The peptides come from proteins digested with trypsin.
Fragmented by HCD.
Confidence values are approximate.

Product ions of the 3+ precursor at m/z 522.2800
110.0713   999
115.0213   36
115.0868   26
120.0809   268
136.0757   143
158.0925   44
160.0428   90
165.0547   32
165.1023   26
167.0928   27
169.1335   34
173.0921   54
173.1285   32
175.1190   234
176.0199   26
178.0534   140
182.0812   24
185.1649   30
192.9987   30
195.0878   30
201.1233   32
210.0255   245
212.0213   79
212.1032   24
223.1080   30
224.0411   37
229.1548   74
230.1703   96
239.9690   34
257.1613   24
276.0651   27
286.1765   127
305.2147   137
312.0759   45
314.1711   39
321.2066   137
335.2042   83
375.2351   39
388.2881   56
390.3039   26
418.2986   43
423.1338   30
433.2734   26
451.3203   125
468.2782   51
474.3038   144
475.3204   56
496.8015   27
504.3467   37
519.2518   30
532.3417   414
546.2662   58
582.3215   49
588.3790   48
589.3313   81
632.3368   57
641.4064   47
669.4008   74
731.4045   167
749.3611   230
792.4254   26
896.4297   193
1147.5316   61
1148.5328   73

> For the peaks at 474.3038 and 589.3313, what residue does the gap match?
The step is 115.0275; aspartate (D) has residue mass 115.0269 and matches it.

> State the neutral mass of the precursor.
That works out to 1563.818 Da: (m/z − 1.00728) × 3.

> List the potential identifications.
[+304.2071]-LGGHFC[+57.0215]DVTVR
Confidence: secure

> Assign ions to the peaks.
immonium H at 110.0713, immonium F at 120.0809, y1-NH3 at 158.0925, internal GH-CO at 167.0928, internal VT-CO at 173.1285, y1 at 175.1190, internal GH at 195.0878, internal VT at 201.1233, y2-NH3 at 257.1613, internal C[+57.0215]D at 276.0651, whole tag at 305.2147, b4²⁺ at 335.2042, y3 at 375.2351, a1 at 390.3039, b1 at 418.2986, internal FC[+57.0215]D at 423.1338, y4 at 474.3038, b2 at 475.3204, a3 at 504.3467, b3 at 532.3417, b7²⁺ at 546.2662, y5 at 589.3313, a4 at 641.4064, b4 at 669.4008, y6 at 749.3611, y7 at 896.4297, y10 at 1147.5316, y10 13C at 1148.5328

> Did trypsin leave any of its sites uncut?
None were missed.

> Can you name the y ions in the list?
y1, y3, y4, y5, y6, y7 and y10.